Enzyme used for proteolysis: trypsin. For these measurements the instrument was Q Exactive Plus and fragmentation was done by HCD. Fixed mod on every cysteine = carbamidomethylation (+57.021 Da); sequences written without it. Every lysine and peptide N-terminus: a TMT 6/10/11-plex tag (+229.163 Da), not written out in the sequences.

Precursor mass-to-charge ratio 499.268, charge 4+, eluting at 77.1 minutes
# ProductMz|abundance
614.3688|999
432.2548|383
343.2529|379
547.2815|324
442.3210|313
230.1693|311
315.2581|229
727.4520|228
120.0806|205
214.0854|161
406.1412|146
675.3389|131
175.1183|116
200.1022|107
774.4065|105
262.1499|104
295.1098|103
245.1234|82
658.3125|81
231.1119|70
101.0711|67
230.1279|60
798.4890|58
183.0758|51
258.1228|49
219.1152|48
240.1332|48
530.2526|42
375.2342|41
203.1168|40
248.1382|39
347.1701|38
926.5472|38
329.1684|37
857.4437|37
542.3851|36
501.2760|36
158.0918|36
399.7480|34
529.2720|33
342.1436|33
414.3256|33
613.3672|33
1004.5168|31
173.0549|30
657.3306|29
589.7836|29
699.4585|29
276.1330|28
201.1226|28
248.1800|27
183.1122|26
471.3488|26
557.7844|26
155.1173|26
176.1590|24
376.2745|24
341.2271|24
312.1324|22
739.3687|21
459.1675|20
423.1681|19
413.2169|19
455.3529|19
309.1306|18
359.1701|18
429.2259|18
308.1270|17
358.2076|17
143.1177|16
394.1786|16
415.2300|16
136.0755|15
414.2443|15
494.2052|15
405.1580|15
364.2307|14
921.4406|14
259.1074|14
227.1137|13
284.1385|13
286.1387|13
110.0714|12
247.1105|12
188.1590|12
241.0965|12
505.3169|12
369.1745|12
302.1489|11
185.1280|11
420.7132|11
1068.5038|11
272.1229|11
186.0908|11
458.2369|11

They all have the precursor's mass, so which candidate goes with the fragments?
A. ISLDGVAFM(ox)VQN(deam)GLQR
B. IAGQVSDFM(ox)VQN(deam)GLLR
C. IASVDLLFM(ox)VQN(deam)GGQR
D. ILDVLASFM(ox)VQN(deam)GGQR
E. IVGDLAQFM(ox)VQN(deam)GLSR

Answer: E
b and y ions with a match: 2 for A, 2 for B, 2 for C, 2 for D and 15 for E.

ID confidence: very strong, 99%
What each peak is:
175.12 y1
262.15 y2
375.23 y3
432.25 y4
547.28 y5
675.34 y6
774.41 y7
921.44 y8
1068.50 y9
343.25 b1
442.32 b2
614.37 b4
727.45 b5
798.49 b6
926.55 b7
158.09 y1-NH3
245.12 y2-NH3
358.21 y3-NH3
414.24 y4-H2O
415.23 y4-NH3
529.27 y5-H2O
530.25 y5-NH3
657.33 y6-H2O
658.31 y6-NH3
329.17 y6-H2O²⁺
857.44 y8-CH4SO
1004.52 y9-CH4SO
589.78 y10-H2O²⁺
315.26 a1
414.33 a2
471.35 a3
699.46 a5
173.05 int GD
183.11 int LS-H2O
185.13 int LA
200.10 int AQ
201.12 int LS
219.12 int M(ox)V-CO
247.11 int M(ox)V
248.14 int QF-CO
272.12 int VGD
276.13 int QF
286.14 int GDL
295.11 int FM(ox)
347.17 int AQF
394.18 int FM(ox)V
423.17 int QFM(ox)
494.21 int AQFM(ox)
101.07 immonium Q
120.08 immonium F
230.17 whole tag